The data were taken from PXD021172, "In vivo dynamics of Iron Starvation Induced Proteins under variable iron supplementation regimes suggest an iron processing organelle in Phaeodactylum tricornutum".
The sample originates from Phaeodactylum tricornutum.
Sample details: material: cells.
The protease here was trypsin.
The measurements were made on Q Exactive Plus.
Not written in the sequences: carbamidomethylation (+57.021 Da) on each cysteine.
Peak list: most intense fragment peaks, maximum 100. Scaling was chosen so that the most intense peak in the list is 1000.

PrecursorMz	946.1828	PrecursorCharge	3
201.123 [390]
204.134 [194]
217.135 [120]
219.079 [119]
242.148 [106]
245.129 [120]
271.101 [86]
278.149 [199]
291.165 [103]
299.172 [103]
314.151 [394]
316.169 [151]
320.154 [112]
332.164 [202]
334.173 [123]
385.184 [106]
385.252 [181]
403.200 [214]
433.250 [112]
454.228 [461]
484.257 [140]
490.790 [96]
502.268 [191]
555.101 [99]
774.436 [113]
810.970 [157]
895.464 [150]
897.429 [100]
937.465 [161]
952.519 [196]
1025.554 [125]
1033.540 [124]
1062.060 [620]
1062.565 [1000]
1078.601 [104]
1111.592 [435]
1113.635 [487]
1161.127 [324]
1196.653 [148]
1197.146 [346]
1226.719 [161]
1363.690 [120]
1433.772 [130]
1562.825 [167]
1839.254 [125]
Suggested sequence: ISMLAVVGYLVQEAGVRLPGTIDYSGK (99%)
Chemical formula: C128H210N32O38S; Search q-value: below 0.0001; Measured neutral mass: 2835.527 Da
Peak labels: b2 (201.123); y2 (204.134); int(ML-CO) (217.135); int(SM) (219.079); int(ML) (245.129); y3 (291.165); b3-H2O (314.151); int(MLA) (316.169); b3 (332.164); int(GYL) (334.173); int(SMLA) (403.200); y4 (454.228); y17++ (895.464); y9 (937.465); y19++ (1033.540); y20++ (1062.060); y20++ 13C (1062.565); y21++ (1111.592); y22++ (1161.127); y23++ (1196.653); y23++ 13C (1197.146); y14 (1433.772); y15 (1562.825)